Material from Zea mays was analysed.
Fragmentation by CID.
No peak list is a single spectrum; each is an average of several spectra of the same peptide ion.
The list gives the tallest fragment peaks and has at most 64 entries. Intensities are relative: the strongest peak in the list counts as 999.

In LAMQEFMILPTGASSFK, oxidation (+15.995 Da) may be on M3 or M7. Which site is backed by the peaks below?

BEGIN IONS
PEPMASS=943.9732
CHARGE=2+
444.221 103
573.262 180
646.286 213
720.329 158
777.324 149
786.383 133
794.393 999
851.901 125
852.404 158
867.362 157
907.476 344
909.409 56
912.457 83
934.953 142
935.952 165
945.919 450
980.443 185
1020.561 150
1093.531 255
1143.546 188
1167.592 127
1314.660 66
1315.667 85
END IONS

The observation of b5 at 573.262, b6 at 720.329 and y14++ at 786.383 is consistent with M7 and inconsistent with M3. With the modification at M7, the peptide reads LAMQEFM[Oxidation]ILPTGASSFK.

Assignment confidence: confident, 99%
Peak annotations: b4 = 444.22, b5 = 573.26, b6 = 720.33, y14++ = 786.38, y8 = 794.39, y15++ = 851.90, y15++ isotope = 852.40, b7 = 867.36, y9 = 907.48, precursor-H2O++ = 934.95, b8 = 980.44, y10 = 1020.56, b9 = 1093.53, y11 = 1167.59, y12 = 1314.66, y12 isotope = 1315.67